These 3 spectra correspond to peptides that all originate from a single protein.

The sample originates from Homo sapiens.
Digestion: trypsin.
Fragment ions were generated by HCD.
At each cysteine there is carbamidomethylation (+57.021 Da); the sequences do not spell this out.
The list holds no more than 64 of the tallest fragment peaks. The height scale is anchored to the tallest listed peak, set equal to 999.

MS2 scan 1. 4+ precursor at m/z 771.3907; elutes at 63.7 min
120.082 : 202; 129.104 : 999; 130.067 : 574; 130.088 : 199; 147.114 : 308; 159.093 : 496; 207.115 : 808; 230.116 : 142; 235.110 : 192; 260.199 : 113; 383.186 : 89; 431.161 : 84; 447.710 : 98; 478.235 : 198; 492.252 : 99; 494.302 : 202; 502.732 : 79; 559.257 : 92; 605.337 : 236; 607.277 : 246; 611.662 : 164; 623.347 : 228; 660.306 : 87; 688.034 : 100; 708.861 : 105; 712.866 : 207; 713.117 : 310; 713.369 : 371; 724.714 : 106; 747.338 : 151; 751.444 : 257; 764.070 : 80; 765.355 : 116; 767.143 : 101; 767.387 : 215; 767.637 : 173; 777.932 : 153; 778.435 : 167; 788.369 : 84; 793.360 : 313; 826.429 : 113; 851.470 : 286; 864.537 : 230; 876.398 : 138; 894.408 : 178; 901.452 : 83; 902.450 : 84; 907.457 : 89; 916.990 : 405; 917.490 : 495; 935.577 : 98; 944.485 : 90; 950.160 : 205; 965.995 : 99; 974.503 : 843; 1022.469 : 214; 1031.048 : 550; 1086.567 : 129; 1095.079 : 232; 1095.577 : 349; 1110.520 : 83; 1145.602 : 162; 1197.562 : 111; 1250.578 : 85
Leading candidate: SFKDEWTQLDMFYRNWALKESFIK, firm, 99%
Interpreted peaks: 120.082: immonium F, 129.104: y1-H2O, 130.088: y1-NH3, 147.114: y1, 159.093: immonium W, 207.115: a2, 230.116: int. TQ, 235.110: b2, 260.199: y2, 431.161: int. DEW, 447.710: b7(2+), 478.235: b4, 492.252: int. KESF, 494.302: y4, 502.732: b8-H2O(2+), 559.257: int. KDEW, 605.337: y5-H2O, 607.277: b5, 611.662: y14(3+), 623.347: y5, 712.866: y22(4+), 713.117: y22(4+)+i, 713.369: y22(4+)+2i, 751.444: y6, 764.070: y18(3+), 767.143: p-NH3(4+), 767.387: p-NH3(4+)+i, 767.637: p-NH3(4+)+2i, 777.932: y12(2+), 778.435: y12(2+)+i, 793.360: b6, 851.470: y13(2+), 864.537: y7, 876.398: b7-H2O, 894.408: b7, 907.457: y21(3+), 916.990: y14(2+), 917.490: y14(2+)+i, 950.160: y22(3+), 965.995: y15-NH3(2+), 974.503: y15(2+), 1022.469: b8, 1031.048: y16(2+), 1086.567: y17-NH3(2+), 1095.079: y17(2+), 1095.577: y17(2+)+i, 1145.602: y18(2+), 1250.578: b10

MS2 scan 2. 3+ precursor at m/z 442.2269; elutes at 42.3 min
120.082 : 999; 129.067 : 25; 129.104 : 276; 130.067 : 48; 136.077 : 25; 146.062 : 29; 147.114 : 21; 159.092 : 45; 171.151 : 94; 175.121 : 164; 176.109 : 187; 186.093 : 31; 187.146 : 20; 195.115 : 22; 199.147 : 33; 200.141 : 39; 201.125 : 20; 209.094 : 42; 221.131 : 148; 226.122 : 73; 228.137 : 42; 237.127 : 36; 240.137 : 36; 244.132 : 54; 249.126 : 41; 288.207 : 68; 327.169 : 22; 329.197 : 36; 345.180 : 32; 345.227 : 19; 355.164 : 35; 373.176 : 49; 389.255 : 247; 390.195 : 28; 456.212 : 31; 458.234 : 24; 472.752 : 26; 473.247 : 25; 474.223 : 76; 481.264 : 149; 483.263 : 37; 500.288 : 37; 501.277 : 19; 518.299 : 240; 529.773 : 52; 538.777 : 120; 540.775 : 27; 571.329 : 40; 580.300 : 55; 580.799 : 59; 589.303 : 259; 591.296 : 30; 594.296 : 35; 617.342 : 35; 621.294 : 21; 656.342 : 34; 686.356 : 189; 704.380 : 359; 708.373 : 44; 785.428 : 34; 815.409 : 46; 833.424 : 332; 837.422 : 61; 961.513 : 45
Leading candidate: FTN[Deamidated]KEWETIR, firm, 99%
Interpreted peaks: 120.082: immonium F, 159.092: immonium W, 175.121: y1, 221.131: a2, 244.132: int. N[Deamidated]K, 249.126: b2, 288.207: y2, 327.169: int. TN[Deamidated]K-H2O, 345.180: int. TN[Deamidated]K, 355.164: int. N[Deamidated]KE-H2O, 373.176: int. N[Deamidated]KE, 389.255: y3, 472.752: y7-NH3(2+), 474.223: int. TN[Deamidated]KE, 481.264: y7(2+), 500.288: y4-H2O, 501.277: y4-NH3, 518.299: y4, 529.773: y8-H2O(2+), 538.777: y8(2+), 580.300: y9-H2O(2+), 580.799: y9-H2O(2+)+i, 589.303: y9(2+), 621.294: b5, 704.380: y5, 815.409: y6-H2O, 833.424: y6, 961.513: y7

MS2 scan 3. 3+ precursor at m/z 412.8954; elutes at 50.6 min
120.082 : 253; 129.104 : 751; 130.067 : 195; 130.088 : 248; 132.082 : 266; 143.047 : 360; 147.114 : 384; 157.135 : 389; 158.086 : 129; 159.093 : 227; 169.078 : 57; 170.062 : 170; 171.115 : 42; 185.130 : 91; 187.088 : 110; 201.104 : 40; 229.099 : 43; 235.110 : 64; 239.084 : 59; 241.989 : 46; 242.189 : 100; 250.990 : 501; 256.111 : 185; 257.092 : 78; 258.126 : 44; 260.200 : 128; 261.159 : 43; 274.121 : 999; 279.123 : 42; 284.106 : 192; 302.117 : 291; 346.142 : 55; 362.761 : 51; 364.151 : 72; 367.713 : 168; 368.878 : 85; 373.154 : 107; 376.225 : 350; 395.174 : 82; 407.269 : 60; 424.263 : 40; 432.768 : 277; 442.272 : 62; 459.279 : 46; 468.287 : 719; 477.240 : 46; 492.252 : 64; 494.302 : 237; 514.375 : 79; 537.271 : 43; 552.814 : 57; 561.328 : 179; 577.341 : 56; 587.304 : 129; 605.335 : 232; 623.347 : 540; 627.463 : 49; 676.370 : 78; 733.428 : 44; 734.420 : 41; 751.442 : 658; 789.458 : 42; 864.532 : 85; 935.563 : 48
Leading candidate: N[Deamidated]WALKESFIK, firm, 99%
Interpreted peaks: 120.082: immonium F, 129.104: y1-H2O, 130.088: y1-NH3, 147.114: y1, 157.135: int. AL-CO, 159.093: immonium W, 185.130: int. AL, 235.110: int. SF, 242.189: y2-H2O, 258.126: int. WA, 260.200: y2, 274.121: a2, 284.106: b2-H2O, 302.117: b2, 367.713: y6-NH3(2+), 373.154: b3, 376.225: y6(2+), 407.269: y3, 432.768: y7(2+), 442.272: int. ALKE, 459.279: y8-H2O(2+), 468.287: y8(2+), 477.240: int. ESFI, 492.252: int. KESF, 494.302: y4, 537.271: b9-NH3(2+), 552.814: y9-NH3(2+), 561.328: y9(2+), 605.335: y5-H2O, 623.347: y5, 733.428: y6-H2O, 734.420: y6-NH3, 751.442: y6, 864.532: y7, 935.563: y8

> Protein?
L-aminoadipate-semialdehyde dehydrogenase-phosphopantetheinyl transferase (AASDHPPT, Q9NRN7).

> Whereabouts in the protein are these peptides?
FTNKEWETIR (152-161), SFKDEWTQLDMFYRNWALKESFIK (162-185), NWALKESFIK (176-185).

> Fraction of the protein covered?
11% (34 of 309 residues).